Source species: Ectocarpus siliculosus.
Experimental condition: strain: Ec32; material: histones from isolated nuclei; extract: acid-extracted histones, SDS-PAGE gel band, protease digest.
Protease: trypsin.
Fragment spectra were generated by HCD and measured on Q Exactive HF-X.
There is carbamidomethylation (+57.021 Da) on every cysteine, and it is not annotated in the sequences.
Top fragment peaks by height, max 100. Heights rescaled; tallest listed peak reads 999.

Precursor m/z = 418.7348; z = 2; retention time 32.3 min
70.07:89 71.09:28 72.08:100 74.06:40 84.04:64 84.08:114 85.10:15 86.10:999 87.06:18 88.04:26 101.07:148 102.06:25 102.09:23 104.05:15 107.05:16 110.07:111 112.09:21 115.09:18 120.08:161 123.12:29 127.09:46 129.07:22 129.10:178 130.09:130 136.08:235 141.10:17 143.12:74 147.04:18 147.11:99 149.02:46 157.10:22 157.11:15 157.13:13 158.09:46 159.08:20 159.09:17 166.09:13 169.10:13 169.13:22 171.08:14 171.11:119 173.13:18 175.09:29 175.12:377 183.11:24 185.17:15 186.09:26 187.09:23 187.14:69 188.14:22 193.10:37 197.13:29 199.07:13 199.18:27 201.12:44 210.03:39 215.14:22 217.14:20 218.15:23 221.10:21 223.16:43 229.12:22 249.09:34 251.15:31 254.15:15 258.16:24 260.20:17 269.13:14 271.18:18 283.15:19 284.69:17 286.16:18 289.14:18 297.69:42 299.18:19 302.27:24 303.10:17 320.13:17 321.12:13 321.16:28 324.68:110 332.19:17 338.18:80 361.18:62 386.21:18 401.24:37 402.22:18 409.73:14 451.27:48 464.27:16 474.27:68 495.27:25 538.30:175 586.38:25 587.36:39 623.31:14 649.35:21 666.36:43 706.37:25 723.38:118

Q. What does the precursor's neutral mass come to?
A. 835.455 Da, where the mass equals 2 times (m/z − 1.00728).

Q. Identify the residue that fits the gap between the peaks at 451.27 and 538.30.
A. The gap amounts to 87.03; the matching residue is serine (S) at residue mass 87.03.

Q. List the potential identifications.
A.
- LGQSLYR, probability 0.99

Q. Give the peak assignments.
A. imm Q-NH3 = 84.04; imm L/I = 86.10; imm Q = 101.07; imm R-NH3 = 112.09; imm Y = 136.08; a2+ = 143.12; y1-H2O+ = 157.11; y1-NH3+ = 158.09; b2+ = 171.11; int(SL-CO) = 173.13; y1+ = 175.12; int(SL-H2O) = 183.11; int(GQ) = 186.09; int(SL) = 201.12; a3+ = 271.18; y5-H2O++ = 324.68; y2+ = 338.18; p-H2O++ = 409.73; y3+ = 451.27; y4+ = 538.30; y5+ = 666.36; y6+ = 723.38

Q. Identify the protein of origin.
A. Zeta-carotene desaturase, chloroplastic/chromoplastic (ZDS, D8LJ40), residues 527 to 533.